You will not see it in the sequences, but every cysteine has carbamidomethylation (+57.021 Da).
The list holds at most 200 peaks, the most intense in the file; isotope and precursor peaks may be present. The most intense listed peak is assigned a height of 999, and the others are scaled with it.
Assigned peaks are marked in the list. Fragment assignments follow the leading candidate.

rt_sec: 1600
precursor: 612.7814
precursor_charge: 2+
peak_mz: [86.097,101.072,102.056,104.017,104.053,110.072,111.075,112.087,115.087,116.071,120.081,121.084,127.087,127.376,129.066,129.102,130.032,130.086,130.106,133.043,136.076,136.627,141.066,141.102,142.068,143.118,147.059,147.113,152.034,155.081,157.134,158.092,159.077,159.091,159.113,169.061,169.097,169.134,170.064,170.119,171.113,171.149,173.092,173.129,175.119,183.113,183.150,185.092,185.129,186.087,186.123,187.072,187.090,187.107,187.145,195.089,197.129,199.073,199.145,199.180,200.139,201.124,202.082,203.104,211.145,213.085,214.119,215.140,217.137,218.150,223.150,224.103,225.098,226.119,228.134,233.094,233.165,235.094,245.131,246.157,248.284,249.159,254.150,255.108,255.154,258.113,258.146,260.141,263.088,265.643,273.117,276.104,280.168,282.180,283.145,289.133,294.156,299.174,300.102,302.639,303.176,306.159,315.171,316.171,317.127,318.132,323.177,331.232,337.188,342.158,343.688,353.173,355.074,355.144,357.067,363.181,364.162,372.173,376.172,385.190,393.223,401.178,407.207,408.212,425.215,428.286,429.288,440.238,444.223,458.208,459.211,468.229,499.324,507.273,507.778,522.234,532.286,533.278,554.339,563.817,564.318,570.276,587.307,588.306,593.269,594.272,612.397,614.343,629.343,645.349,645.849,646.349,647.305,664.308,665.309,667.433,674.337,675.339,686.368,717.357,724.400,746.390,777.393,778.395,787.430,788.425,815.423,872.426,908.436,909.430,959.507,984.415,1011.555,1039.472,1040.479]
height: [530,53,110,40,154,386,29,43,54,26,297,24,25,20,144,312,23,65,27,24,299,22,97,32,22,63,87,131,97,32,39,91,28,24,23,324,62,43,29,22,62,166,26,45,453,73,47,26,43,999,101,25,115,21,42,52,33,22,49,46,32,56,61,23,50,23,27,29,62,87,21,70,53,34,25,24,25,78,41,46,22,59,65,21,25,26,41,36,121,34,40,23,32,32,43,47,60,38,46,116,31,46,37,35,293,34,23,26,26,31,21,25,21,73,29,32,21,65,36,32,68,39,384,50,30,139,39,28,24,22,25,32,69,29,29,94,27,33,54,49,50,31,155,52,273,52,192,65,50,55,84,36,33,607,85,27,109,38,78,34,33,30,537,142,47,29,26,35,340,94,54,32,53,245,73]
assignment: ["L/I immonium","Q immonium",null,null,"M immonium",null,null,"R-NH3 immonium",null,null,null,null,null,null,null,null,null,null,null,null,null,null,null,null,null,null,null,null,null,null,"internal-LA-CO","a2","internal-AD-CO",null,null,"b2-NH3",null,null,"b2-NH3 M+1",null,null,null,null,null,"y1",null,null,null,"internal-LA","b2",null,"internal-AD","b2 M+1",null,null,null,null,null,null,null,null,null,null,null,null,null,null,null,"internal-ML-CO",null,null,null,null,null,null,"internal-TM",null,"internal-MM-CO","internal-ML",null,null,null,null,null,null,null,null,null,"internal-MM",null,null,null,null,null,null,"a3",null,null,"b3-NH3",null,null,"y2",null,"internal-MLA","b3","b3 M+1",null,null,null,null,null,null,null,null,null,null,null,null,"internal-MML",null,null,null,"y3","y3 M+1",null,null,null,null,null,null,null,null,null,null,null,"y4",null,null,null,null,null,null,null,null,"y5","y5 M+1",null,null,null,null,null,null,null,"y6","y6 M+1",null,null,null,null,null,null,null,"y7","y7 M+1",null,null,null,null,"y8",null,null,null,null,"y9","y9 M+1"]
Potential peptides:
1) GQMMLAADTMR [confident, 99%]
Molecular formula: C48H85N15O16S3
Calculated monoisotopic mass: 1223.5461 Da
Mass error: +1.8 ppm
Intensity explained: 47%
Cleavages seen: 9 of 10
Source protein: Mitochondrial import receptor subunit TOM40 homolog (EmuJ_001171800, A0A068XU37)
Species: Echinococcus multilocularis

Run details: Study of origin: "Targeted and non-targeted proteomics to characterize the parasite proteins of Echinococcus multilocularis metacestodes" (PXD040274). Organism: Echinococcus multilocularis. Sample details: material: metacestode vesicle tissue; method: nanoLC C18, Q Exactive, data-dependent label-free. The peptides come from proteins digested with trypsin. Fragmentation was carried out by HCD.